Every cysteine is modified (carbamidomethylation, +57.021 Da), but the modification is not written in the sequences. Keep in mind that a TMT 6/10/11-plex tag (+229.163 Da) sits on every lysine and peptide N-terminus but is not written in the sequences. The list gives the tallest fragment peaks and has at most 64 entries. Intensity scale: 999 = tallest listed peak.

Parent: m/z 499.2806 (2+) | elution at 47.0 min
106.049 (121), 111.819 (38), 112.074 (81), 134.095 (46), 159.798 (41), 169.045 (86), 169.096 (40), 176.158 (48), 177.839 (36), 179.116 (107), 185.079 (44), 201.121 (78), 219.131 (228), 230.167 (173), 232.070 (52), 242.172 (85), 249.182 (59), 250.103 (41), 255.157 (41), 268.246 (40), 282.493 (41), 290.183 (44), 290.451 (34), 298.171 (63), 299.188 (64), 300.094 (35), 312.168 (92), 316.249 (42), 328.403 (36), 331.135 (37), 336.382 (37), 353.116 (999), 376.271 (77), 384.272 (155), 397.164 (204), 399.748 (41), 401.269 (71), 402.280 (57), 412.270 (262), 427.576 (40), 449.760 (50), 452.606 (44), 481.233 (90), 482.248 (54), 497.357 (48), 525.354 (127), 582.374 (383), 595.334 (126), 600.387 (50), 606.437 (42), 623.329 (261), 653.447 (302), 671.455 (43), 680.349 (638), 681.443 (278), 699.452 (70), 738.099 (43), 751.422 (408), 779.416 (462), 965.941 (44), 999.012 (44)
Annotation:
| m/z | ion |
|---|---|
| 106.049 | y1 +S |
| 219.131 | y2 +L |
| 397.164 | b1 +S[Phospho] |
| 623.329 | b3 +LI |
| 680.349 | b4 +G |
| 779.416 | b5 +V |
| 201.121 | y2-18 |
| 412.270 | b2-98 |
| 525.354 | b3-98 |
| 582.374 | b4-98 |
| 681.443 | b5-98 |
| 482.248 | a2 |
| 595.334 | a3 |
| 751.422 | a5 |
| 230.167 | intact tag |
Possible peptides:
1. S[Phospho]LIGVLS - secure
Calculated monoisotopic mass: 996.5460 Da
Mass error: +0.7 ppm
Intensity explained: 51%
Bonds covered: 5 of 6
From protein: Phosphocarrier protein HPr (CA_C1820, Q97I34)
Residues: 46-52
Protein's organism: Clostridium acetobutylicum
Precursor neutral mass: 996.547 Da
Peptide ends: one end was not made by the enzyme
Residues whose order the peaks leave open: none

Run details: The sample comes from Clostridium acetobutylicum. The sample: medium: P2 fermentation medium. Peptides were produced with trypsin as the protease. Instrument: Q Exactive; fragmentation: HCD.